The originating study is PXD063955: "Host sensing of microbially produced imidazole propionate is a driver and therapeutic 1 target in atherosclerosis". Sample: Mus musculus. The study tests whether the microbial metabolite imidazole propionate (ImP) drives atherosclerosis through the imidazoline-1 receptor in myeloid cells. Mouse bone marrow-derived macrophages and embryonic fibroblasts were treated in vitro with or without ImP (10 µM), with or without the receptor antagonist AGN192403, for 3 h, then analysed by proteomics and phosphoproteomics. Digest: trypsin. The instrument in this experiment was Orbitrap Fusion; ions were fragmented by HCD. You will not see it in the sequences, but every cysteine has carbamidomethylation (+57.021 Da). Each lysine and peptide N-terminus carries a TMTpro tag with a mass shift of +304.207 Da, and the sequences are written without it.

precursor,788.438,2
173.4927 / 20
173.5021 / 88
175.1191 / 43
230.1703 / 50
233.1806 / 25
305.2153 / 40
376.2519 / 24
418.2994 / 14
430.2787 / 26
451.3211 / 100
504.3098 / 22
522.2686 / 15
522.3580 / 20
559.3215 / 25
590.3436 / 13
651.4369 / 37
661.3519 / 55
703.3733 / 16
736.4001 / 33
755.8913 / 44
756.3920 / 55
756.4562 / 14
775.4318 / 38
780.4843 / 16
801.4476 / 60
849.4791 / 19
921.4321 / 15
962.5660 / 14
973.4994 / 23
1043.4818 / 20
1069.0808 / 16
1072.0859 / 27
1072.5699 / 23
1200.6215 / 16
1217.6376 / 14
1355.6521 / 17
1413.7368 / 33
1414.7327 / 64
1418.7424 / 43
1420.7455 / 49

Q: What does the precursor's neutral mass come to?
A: Computed: 1574.861 Da. Method: (m/z − 1.00728) × 2.

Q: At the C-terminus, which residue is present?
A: That is arginine (R).

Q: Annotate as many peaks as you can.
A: 175.1191 [y1], 305.2153 [tag ion], 376.2519 [b1], 430.2787 [y4], 504.3098 [b2], 559.3215 [y5], 775.4318 [b5], 801.4476 [y7], 973.4994 [y9], 1072.5699 [y10], 1200.6215 [y11], 1217.6376 [b9]

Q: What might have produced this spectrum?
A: {"AQVGDLEEALAR": "99%"}
Apparently also in the isolation window: GCITIIGGGDTATCCAK (3+, m/z 788.41): 451.3211 [y1], 522.2686 [b2], 522.3580 [y2], 736.4001 [b4], 849.4791 [b5], 962.5660 [b6], 1420.7455 [b12]